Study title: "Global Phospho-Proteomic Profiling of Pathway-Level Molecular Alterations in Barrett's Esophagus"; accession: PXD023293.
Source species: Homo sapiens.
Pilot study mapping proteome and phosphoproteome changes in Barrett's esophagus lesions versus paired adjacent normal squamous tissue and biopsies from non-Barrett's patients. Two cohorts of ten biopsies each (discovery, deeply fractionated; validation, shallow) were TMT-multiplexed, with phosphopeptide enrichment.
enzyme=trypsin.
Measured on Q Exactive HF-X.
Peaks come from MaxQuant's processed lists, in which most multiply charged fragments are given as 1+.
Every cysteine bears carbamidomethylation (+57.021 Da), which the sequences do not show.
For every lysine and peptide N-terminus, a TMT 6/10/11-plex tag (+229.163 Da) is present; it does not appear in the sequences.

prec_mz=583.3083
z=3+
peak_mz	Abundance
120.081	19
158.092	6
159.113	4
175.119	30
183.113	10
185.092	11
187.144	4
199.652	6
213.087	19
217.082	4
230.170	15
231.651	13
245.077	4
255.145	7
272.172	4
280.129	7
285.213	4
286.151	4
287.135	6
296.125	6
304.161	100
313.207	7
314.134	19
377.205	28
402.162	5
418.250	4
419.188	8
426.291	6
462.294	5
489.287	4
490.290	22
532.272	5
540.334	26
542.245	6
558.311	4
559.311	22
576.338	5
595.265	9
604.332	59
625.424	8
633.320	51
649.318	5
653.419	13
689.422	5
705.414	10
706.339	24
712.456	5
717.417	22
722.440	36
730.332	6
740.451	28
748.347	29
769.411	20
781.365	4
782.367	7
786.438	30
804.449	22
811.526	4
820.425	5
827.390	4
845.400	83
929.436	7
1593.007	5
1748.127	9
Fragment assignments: y1 at 175.119, y2 at 304.161, y3 at 419.188, y4 at 532.272, y5 at 633.320, y6 at 748.347, y7 at 845.400, b1 at 377.205, b2 at 490.290, b3 at 604.332, b4 at 717.417, b5 at 804.449, y1-NH3 at 158.092, y2-H2O at 286.151, y2-NH3 at 287.135, y3-NH3 at 402.162, y6-H2O at 730.332, y7-H2O at 827.390, b2-CH4SO at 426.291, b3-CH4SO at 540.334, b4-CH4SO at 653.419, b5-CH4SO at 740.451, b5-H2O at 786.438, a2 at 462.294, a3 at 576.338, a4 at 689.422, internal-PD-CO at 185.092, internal-PD at 213.087, internal-DT at 217.082, internal-DE at 245.077, internal-PDT-H2O at 296.125, internal-PDT at 314.134, internal-PDTID at 542.245, intact tag at 230.170
Leading candidate: M[+15.9949]INLSVPDTIDER (almost certain)
Mods: oxidation on M1 | Bonds covered: 12 of 12 | Residues whose order the peaks leave open: none